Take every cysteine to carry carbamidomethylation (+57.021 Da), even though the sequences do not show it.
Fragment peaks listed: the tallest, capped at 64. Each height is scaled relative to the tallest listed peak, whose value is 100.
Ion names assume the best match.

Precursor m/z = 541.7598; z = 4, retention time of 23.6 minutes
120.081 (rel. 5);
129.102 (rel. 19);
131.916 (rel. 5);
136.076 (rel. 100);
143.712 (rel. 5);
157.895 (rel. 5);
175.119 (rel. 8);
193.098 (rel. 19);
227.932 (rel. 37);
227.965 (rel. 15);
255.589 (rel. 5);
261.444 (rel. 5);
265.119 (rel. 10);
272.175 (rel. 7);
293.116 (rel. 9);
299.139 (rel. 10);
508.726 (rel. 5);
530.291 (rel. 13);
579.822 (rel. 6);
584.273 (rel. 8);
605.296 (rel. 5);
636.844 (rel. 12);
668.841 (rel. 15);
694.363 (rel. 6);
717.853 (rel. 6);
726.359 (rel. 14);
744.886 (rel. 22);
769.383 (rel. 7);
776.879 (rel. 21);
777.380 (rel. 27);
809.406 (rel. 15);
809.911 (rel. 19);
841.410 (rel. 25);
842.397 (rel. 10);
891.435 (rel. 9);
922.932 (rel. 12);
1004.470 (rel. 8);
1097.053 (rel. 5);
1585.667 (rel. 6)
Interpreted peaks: 175.119 is y(1) +R, 530.291 is y(9)^2, 668.841 is y(11)^2 +NY, 726.359 is y(12)^2 +D, 776.879 is y(13)^2 +T, 841.410 is y(14)^2 +E, 922.932 is y(15)^2 +Y, 1004.470 is y(16)^2 +Y, 636.844 is y(11)-CH4SO^2, 694.363 is y(12)-CH4SO^2, 717.853 is y(12)-NH3^2, 744.886 is y(13)-CH4SO^2, 809.406 is y(14)-CH4SO^2, 129.102 is a(2), 265.119 is internal YT, 293.116 is internal YE, 136.076 is imm Y, 777.380 is y(13)^2 isotope, 809.911 is y(14)-CH4SO^2 isotope
Top candidate: VGYYETDNYTRPSPAM[Oxidation]KR (confidence 90%)
Formula: C94H142N26O31S
Precursor neutral mass: 2163.010 Da
Residues the ladder does not order: V1-G2, N8-Y9, T10-K17

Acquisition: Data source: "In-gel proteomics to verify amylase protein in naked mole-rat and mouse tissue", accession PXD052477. Organisms in this study: Mus musculus and Heterocephalus glaber. Sample details: extract: in-gel tryptic digest. Digest: trypsin. Instrument: Orbitrap Exploris 480, HCD.